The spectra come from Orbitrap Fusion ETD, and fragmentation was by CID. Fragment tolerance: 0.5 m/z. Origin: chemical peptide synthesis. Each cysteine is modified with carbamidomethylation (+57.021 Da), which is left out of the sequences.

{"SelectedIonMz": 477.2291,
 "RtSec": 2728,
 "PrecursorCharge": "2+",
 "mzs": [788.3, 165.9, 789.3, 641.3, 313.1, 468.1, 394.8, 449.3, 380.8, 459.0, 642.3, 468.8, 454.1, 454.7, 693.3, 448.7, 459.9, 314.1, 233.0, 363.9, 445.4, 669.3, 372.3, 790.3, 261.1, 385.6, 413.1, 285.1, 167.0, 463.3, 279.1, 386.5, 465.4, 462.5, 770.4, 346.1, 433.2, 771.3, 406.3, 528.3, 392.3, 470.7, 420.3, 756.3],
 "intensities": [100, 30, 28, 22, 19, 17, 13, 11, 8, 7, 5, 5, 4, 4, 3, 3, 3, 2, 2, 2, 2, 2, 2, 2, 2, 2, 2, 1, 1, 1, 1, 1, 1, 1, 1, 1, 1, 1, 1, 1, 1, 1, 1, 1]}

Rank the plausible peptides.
{"FHQDLFF": "probable"}

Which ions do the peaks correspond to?
* 165.9 = y1
* 313.1 = y2
* 394.8 = b6 2+ or y6-H2O 2+
* 468.1 = p-H2O 2+
* 641.3 = b5
* 642.3 = b5 isotope
* 788.3 = b6

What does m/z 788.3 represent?
The signal at m/z 788.3 is annotated b6: the first 6 residues (FHQDLF), charge 1+.

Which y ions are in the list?
y1 and y2.

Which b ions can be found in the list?
b5 and b6.